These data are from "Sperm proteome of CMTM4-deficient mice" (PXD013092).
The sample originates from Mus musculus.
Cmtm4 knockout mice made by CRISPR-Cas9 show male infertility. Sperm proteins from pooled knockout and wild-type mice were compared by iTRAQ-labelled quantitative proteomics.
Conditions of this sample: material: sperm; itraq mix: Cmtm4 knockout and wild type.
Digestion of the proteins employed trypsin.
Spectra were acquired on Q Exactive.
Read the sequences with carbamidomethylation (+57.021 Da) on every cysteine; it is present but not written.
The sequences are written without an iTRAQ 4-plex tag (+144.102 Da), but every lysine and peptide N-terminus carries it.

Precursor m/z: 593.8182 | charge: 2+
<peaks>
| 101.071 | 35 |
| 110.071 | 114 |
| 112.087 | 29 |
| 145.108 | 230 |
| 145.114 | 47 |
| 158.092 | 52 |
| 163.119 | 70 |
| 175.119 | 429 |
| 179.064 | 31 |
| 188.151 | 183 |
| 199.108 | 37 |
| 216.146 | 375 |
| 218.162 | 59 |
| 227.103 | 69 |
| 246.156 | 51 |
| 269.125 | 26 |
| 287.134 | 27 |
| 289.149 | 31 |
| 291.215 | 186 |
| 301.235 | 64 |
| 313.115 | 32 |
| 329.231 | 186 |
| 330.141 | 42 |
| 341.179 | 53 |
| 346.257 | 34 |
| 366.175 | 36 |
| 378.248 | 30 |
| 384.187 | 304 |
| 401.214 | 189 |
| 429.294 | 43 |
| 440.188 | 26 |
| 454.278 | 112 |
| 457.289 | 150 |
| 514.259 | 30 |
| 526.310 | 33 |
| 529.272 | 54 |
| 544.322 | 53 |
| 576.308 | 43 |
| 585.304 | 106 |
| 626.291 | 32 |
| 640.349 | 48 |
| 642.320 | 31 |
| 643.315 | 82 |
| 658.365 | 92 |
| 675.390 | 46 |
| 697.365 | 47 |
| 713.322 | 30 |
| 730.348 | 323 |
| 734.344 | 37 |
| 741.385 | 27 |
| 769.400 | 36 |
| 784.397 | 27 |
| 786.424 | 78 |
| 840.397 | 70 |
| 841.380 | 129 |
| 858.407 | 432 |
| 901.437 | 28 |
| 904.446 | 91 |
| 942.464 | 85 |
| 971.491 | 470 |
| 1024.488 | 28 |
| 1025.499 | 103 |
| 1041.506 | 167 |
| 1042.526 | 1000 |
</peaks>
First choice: AIQSNQPER
Match confidence: 99%
Could also be: none in contention
Modifications: only the fixed ones; Calculated monoisotopic mass: 1185.6224 Da; Intensity explained: 62%; Protein: DnaJ homolog subfamily B member 12 (Dnajb12, Q9QYI4); Species: Mus musculus; Observed mass: 1185.622 Da; Order taken from the database: P7-E8
Ions assigned:
971.491 → y8
858.407 → y7
175.119 → y1
216.146 → b1
730.348 → y6
384.187 → y3-NH3
145.108 → tag ion
401.214 → y3
329.231 → b2
188.151 → a1
457.289 → b3
841.380 → y7-NH3
585.304 → p-NH3++
658.365 → b5
643.315 → y5
786.424 → b6
840.397 → y7-H2O
227.103 → internal PE
301.235 → a2
529.272 → y4
544.322 → b4
158.092 → y1-NH3
640.349 → b5-H2O
429.294 → a3
330.141 → internal QSN
199.108 → internal PE-CO
769.400 → b6-NH3
101.071 → immonium Q
526.310 → b4-H2O
626.291 → y5-NH3
713.322 → y6-NH3
112.087 → immonium R-NH3
287.134 → y2-NH3